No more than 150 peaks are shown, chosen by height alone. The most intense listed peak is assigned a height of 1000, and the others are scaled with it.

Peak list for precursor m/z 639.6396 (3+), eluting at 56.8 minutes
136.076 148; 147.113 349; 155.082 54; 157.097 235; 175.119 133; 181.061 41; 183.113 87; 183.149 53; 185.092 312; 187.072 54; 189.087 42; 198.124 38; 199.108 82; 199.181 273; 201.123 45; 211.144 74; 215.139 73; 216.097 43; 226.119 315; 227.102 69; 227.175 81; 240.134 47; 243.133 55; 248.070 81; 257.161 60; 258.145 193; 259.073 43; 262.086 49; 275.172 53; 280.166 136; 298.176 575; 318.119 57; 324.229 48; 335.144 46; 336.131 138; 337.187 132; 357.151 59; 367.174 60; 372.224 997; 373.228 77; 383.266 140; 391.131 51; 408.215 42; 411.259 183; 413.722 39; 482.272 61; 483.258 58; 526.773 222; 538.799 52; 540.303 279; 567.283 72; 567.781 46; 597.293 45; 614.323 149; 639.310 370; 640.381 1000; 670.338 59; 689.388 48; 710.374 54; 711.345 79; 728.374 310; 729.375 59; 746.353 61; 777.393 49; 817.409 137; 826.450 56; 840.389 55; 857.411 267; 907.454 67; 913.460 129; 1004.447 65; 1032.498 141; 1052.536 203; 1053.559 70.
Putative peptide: SPLIESTANM(+15.99)ENNQPQK (0.99)
Chemical formula: C78H129N23O31S
Calculated mass: 1915.8946 Da
Matched intensity: 56%
Backbone bonds with an ion: 10 of 16
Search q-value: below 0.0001
Taxon: Mus musculus
Stretches of unproven order: S1-P2, S6-N9, E11-N12, N13-Q14
Assigned peaks: 147.11 [y1] | 275.17 [y2] | 372.22 [y3] | 614.32 [y5] | 857.41 [y7] | 1004.45 [y8] | 185.09 [b2] | 298.18 [b3] | 411.26 [b4] | 540.30 [b5] | 913.46 [b9] | 257.16 [y2-H2O] | 258.15 [y2-NH3] | 482.27 [y4-H2O] | 483.26 [y4-NH3] | 597.29 [y5-NH3] | 711.35 [y6-NH3] | 840.39 [y7-NH3] | 280.17 [b3-H2O] | 710.37 [b7-H2O] | 157.10 [a2] | 383.27 [a4] | 183.15 [internal PL-CO] | 189.09 [internal ST] | 198.12 [internal QP-CO] | 199.18 [internal LI-CO] | 211.14 [internal PL] | 215.14 [internal IE-CO] | 226.12 [internal QP] | 227.18 [internal LI] | 243.13 [internal IE] | 262.09 [internal NM(+15.99)] | 324.23 [internal PLI] | 357.15 [internal NNQ] | 391.13 [internal NM(+15.99)E] | 373.23 [y3 isotope]

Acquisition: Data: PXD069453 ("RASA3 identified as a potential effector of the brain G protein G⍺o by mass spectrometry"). This sample is of Mus musculus origin. Conditions of this sample: material: whole brain lysate immunoprecipitate; treatment: control IgG IP; extract: gel plug in-gel tryptic digest. Proteins were subjected to digestion with trypsin. Spectra from Q Exactive Plus.